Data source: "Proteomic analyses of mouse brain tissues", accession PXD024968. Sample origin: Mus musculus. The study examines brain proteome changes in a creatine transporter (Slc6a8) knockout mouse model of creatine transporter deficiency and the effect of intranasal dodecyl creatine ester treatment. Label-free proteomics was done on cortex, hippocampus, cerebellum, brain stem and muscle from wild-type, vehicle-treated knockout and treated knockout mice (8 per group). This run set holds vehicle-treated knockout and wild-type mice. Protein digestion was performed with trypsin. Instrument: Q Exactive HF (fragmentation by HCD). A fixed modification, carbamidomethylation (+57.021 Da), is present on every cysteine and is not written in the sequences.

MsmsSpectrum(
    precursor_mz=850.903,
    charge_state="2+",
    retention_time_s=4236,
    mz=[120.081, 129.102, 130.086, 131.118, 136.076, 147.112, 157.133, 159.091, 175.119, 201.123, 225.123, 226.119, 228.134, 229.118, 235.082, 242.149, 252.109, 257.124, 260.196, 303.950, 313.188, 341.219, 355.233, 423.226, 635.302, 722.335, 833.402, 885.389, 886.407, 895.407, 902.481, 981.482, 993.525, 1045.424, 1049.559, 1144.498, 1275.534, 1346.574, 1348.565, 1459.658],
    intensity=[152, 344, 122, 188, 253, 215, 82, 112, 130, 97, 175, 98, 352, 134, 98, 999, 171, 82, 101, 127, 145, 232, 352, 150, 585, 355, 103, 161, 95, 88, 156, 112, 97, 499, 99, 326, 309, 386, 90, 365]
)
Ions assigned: 147.112 [y1], 423.226 [y3], 635.302 [y5], 722.335 [y6], 885.389 [y7], 1045.424 [y8], 1144.498 [y9], 1275.534 [y10], 1346.574 [y11], 1459.658 [y12], 242.149 [b2], 355.233 [b3], 129.102 [y1-H2O], 130.086 [y1-NH3], 225.123 [b2-NH3], 313.188 [int QLA], 120.081 [immonium F], 136.076 [immonium Y]
First choice: IQLAMVCYSPDFEK
Certainty: 0.99
Formula: C76H117N17O23S2; Calculated mass: 1699.7950 Da; Matched intensity: 67%; Bond coverage: 10 of 13; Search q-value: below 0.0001; Measured neutral mass: 1699.791 Da; Residues whose order the peaks leave open: I1-Q2, P10-D11, F12-E13